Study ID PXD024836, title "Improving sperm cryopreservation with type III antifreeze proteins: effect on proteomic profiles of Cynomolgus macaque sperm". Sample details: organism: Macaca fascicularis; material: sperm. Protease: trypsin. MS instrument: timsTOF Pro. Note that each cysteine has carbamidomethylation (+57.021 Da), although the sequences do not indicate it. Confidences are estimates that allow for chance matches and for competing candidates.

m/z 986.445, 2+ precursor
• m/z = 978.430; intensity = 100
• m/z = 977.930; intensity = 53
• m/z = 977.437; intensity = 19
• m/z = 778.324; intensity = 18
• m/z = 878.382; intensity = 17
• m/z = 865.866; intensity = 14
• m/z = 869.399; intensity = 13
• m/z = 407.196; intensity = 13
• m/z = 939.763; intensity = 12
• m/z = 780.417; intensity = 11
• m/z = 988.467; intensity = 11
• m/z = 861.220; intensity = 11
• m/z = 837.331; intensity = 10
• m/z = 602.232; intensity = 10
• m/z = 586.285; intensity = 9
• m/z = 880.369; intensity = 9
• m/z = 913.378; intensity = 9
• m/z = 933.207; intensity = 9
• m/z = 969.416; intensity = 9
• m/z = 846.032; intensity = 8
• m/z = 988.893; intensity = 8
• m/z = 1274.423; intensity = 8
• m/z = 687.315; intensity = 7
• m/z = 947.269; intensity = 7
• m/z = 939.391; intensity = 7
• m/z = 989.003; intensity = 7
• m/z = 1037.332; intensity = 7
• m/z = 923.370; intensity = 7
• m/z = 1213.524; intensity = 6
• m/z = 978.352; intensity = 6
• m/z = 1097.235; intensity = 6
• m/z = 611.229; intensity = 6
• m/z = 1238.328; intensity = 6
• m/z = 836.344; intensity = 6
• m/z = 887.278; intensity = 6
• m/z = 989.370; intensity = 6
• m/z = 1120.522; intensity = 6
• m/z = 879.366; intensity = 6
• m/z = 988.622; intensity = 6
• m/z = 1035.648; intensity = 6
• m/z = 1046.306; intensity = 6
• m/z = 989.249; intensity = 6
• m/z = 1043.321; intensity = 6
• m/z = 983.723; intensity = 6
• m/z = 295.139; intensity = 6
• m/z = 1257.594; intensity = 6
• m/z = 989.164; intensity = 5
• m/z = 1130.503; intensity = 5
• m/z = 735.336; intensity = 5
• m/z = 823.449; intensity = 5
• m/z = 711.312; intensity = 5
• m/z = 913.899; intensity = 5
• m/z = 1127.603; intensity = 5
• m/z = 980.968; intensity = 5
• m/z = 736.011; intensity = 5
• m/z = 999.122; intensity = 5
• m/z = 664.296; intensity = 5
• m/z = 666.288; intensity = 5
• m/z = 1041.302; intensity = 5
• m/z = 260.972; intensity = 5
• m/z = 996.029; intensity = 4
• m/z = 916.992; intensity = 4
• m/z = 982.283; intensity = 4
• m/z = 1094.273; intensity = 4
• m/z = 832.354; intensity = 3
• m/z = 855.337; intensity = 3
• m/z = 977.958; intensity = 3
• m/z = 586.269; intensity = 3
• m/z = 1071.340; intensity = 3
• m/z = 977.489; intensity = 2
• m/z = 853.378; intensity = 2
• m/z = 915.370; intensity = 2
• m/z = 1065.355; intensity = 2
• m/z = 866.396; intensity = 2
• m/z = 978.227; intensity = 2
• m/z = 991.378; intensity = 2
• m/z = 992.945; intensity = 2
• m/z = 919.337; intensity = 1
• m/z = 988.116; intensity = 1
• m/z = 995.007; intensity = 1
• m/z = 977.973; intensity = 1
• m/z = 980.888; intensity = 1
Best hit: QISQEEHSQLQEQMEK (low, 45%)
Precursor neutral mass: 1970.875 Da
Peak labels: 977.437 parent-H2O(2+); 407.196 y3; 586.285 b5; 1120.522 y9; 1257.594 y10; 913.899 y15-NH3(2+); 664.296 y5; 977.958 parent-NH3(2+)